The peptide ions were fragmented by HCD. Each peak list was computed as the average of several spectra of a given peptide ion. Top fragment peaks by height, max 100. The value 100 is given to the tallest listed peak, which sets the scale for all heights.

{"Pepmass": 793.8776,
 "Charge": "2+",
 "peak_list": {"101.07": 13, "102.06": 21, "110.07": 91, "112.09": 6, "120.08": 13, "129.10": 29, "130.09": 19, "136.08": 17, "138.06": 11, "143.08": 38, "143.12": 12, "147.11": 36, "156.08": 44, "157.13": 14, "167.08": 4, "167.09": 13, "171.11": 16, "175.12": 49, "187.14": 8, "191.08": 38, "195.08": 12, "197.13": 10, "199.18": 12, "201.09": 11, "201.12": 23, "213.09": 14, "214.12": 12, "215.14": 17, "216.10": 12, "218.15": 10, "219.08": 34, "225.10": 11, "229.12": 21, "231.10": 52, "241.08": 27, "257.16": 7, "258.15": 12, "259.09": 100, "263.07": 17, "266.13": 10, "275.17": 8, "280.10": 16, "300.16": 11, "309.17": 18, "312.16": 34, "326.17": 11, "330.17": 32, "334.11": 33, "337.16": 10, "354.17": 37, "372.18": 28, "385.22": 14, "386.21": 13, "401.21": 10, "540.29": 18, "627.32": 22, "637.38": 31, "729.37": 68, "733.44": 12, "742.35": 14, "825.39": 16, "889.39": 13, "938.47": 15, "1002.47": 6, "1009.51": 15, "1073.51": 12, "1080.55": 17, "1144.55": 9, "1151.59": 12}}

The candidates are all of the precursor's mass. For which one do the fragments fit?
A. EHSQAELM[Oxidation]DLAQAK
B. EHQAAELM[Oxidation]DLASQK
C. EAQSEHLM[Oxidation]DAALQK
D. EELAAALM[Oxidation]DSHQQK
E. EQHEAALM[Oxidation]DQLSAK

Option: D; peptide: EELAAALM[Oxidation]DSHQQK. b and y ions matched: 3 for A, 3 for B, 4 for C, 12 for D and 3 for E.

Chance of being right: 99%
Annotation: 147.11 = y1 | 275.17 = y2 | 540.29 = y4 | 627.32 = y5 | 742.35 = y6 | 889.39 = y7 | 1002.47 = y8 | 1073.51 = y9 | 1144.55 = y10 | 729.37 = y13^2+ | 259.09 = b2 | 372.18 = b3 | 129.10 = y1-H2O | 130.09 = y1-NH3 | 257.16 = y2-H2O | 258.15 = y2-NH3 | 385.22 = y3-H2O | 386.21 = y3-NH3 | 825.39 = y7-CH4SO | 938.47 = y8-CH4SO | 1009.51 = y9-CH4SO | 1080.55 = y10-CH4SO | 1151.59 = y11-CH4SO | 241.08 = b2-H2O | 354.17 = b3-H2O | 102.06 = a1 | 231.10 = a2 | 143.08 = int(AA) | 214.12 = int(AAA) | 225.10 = int(SH) | 263.07 = int(M[Oxidation]D) | 266.13 = int(HQ) | 101.07 = immonium Q | 110.07 = immonium H